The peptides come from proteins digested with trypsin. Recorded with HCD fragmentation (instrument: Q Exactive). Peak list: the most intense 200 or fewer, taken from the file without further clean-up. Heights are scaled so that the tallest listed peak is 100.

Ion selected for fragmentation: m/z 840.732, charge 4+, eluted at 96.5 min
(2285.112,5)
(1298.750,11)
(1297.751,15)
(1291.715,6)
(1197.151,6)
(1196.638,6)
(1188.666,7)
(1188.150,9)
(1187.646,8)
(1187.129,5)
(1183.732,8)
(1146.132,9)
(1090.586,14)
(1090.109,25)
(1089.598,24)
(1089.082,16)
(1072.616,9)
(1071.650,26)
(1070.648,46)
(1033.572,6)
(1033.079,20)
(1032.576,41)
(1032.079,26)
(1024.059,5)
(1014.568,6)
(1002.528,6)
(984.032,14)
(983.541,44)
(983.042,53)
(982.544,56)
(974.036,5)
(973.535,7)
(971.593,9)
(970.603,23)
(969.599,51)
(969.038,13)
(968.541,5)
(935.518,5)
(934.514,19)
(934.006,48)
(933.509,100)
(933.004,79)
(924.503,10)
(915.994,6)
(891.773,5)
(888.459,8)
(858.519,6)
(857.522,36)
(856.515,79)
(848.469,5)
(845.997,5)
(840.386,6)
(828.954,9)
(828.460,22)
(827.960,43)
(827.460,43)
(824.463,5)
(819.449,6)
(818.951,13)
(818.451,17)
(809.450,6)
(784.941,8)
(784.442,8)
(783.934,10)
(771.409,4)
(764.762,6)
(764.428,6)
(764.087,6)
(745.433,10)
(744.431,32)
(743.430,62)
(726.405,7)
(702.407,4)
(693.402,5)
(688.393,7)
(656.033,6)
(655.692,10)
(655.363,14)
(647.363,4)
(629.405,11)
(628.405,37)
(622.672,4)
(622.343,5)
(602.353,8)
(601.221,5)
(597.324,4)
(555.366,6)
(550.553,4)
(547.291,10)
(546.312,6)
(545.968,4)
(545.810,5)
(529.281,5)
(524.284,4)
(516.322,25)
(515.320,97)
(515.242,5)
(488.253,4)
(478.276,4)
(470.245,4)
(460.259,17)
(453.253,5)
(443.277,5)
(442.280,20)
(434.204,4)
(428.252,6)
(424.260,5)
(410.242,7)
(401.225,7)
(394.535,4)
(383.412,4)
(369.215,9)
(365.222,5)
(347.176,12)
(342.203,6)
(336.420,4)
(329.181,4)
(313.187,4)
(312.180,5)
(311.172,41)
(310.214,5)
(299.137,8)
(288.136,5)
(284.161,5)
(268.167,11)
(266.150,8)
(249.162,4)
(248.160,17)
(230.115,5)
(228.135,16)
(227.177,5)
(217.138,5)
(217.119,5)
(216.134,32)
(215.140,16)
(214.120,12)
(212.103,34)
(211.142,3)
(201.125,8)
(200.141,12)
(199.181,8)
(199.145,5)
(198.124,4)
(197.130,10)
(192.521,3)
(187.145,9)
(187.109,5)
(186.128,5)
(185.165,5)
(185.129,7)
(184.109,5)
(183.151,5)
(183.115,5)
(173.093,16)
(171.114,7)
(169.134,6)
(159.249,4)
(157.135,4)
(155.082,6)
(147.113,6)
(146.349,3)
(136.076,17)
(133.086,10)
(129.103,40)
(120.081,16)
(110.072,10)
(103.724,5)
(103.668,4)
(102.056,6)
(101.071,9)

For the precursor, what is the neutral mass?
3358.899 Da, calculated as (m/z − 1.00728) × 4.

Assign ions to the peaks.
- 147.113: y1 +K
- 248.160: y2 +T
- 515.320: y5 +PGL
- 628.405: y6 +L
- 743.430: y7 +D
- 856.515: y8 +I
- 969.599: y9 +L
- 1070.648: y10 +T
- 1183.732: y11 +L
- 216.134: b2 +SK
- 347.176: b3 +M
- 460.259: b4 +I
- 547.291: b5 +S
- 545.810: b10 2+
- 602.353: b11 2+ +L
- 702.407: b13 2+ +SI
- 783.934: b14 2+ +Y
- 827.460: b15 2+ +S
- 933.004: b17 2+ +PN
- 622.343: b17 3+
- 982.544: b18 2+ +V
- 655.363: b18 3+
- 1032.079: b19 2+ +V
- 688.393: b19 3+
- 1089.082: b20 2+ +N
- 726.405: b20 3+
- 764.087: b21 3+ +L
- 129.103: y1-H2O
- 201.125: y4-NH3 2+
- 198.124: b2-H2O
- 529.281: b5-H2O
- 693.402: b13-H2O 2+
- 818.451: b15-H2O 2+
- 924.503: b17-NH3 2+
- 973.535: b18-H2O 2+
- 1187.646: b22-NH3 2+
- 155.082: int. PG
- 169.134: int. PV-CO
- 171.114: int. GL
- 184.109: int. PN-CO
- 187.145: int. LT-CO
- 197.130: int. PV
- 199.145: int. VV
- 199.181: int. LI-CO
- 200.141: int. NL-CO
- 212.103: int. PN
- 214.120: int. NV
- 215.140: int. LT
- 227.177: int. LI
- 228.135: int. NL
- 266.150: int. SPV-H2O
- 268.167: int. LPG
- 284.161: int. SPV
- 299.137: int. SPN
- 310.214: int. VPI
- 311.172: int. PNV
- 313.187: int. NVV
- 329.181: int. NLT
- 342.203: int. LID
- 369.215: int. PGLT
- 410.242: int. PNVV
- 428.252: int. VNLT
- 524.284: int. PNVVN
- 110.072: H immonium
- 136.076: Y immonium
- 217.138: b2 M+1
- 249.162: y2 M+1
- 516.322: y5 M+1
- 546.312: b10 2+ M+1
- 622.672: b17 3+ M+1
- 629.405: y6 M+1
- 655.692: b18 3+ M+1
- 656.033: b18 3+ M+2
- 744.431: y7 M+1
- 745.433: y7 M+2
- 784.442: b14 2+ M+1
- 784.941: b14 2+ M+2
- 818.951: b15-H2O 2+ M+1
- 819.449: b15-H2O 2+ M+2
- 827.960: b15 2+ M+1
- 828.460: b15 2+ M+2
- 857.522: y8 M+1
- 858.519: y8 M+2
- 933.509: b17 2+ M+1
- 934.006: b17 2+ M+2
- 934.514: b17 2+ M+3
- 970.603: y9 M+1
- 974.036: b18-H2O 2+ M+1
- 983.042: b18 2+ M+1
- 983.541: b18 2+ M+2
- 1032.576: b19 2+ M+1
- 1033.079: b19 2+ M+2
- 1033.572: b19 2+ M+3
- 1071.650: y10 M+1
- 1188.150: b22-NH3 2+ M+1

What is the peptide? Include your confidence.
SKMISPVPIHLSIYSPNVVNLTLIDLPGLTK 0.99